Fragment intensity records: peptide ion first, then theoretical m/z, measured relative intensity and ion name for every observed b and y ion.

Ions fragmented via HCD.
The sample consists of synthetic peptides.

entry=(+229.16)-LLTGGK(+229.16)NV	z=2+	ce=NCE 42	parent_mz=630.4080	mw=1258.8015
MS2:
343.254 = 1.00 (b1)
456.338 = 0.46 (b2)
514.847 = 0.08 (b6++)
557.386 = 0.22 (b3)
571.869 = 0.11 (b7++)
589.387 = 0.09 (y3)
614.407 = 0.09 (b4)
646.409 = 0.12 (y4)
671.429 = 0.08 (b5)
703.430 = 0.32 (y5)
804.478 = 0.38 (y6)
917.562 = 0.31 (y7)

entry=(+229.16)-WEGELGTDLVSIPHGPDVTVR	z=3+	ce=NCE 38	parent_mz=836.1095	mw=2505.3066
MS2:
175.119 = 0.14 (y1)
274.187 = 0.02 (y2)
375.235 = 0.03 (y3)
416.250 = 0.05 (b1)
440.735 = 0.23 (y8++)
474.303 = 0.30 (y4)
489.262 = 0.15 (y9++)
545.292 = 0.13 (b2)
602.314 = 0.07 (b3)
686.383 = 0.14 (y6)
731.356 = 0.47 (b4)
743.405 = 0.53 (y7)
844.440 = 0.34 (b5)
880.464 = 0.11 (y8)
882.462 = 0.02 (b14++)
901.462 = 0.15 (b6)
977.516 = 1.00 (y9)
1002.509 = 0.06 (b7)
1090.600 = 0.04 (y10)
1117.536 = 0.69 (b8)
1177.632 = 0.16 (y11)
1230.620 = 0.18 (b9)
1276.701 = 0.04 (y12)
1329.689 = 0.07 (b10)
1416.721 = 0.06 (b11)

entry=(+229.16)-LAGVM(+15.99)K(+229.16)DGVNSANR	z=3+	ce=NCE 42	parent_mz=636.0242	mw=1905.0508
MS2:
175.119 = 0.94 (y1)
289.162 = 0.10 (y2)
343.254 = 1.00 (b1)
360.199 = 0.16 (y3)
414.291 = 0.47 (b2)
447.231 = 0.13 (y4)
471.313 = 0.52 (b3)
537.841 = 0.01 (b6++)
561.274 = 0.11 (y5)
570.381 = 0.28 (b4)
595.328 = 0.12 (y9++)
623.865 = 0.08 (b8++)
660.342 = 0.04 (y6)
673.399 = 0.04 (b9++)
717.364 = 0.91 (y7)
718.380 = 0.26 (y11++)
730.421 = 0.03 (b10++)
832.391 = 0.10 (y8)
1189.649 = 0.02 (y9)